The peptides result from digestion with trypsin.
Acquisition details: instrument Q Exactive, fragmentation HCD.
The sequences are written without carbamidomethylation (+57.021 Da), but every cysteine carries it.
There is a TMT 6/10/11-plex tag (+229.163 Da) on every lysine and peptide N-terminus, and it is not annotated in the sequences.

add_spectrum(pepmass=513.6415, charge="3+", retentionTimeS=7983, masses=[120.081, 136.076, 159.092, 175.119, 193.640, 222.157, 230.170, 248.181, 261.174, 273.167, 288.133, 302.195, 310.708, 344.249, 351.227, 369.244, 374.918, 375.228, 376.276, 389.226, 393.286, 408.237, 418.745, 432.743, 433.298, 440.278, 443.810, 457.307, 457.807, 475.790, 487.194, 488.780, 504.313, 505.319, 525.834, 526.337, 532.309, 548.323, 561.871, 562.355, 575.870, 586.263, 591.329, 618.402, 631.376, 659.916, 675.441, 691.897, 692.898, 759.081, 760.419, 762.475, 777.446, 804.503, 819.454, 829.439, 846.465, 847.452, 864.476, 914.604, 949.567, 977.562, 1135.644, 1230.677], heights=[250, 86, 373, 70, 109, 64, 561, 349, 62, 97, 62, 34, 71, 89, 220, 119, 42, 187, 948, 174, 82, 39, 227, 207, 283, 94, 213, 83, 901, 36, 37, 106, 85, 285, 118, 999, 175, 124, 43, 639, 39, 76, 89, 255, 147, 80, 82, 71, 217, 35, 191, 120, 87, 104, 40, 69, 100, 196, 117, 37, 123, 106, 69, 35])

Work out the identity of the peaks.
376.276 y1 +K; 562.355 y2 +W; 675.441 y3 +L; 762.475 y4 +S; 193.640 b1^2 +R; 777.446 b4 +YVE; 389.226 b4^2; 864.476 b5 +S; 432.743 b5^2; 977.562 b6 +L; 273.167 y2-NH3^2; 1135.644 y7-H2O; 532.309 b2-NH3; 631.376 b3-NH3; 760.419 b4-NH3; 846.465 b5-H2O; 847.452 b5-NH3; 949.567 a6; 136.076 imm(Y); 159.092 imm(W); 230.170 tag ion

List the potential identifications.
RYVESLWK
Estimated probability: 99%

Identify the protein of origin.
Cytosolic phospholipase A2 (PLA2G4A, P47712), residues 274 to 281.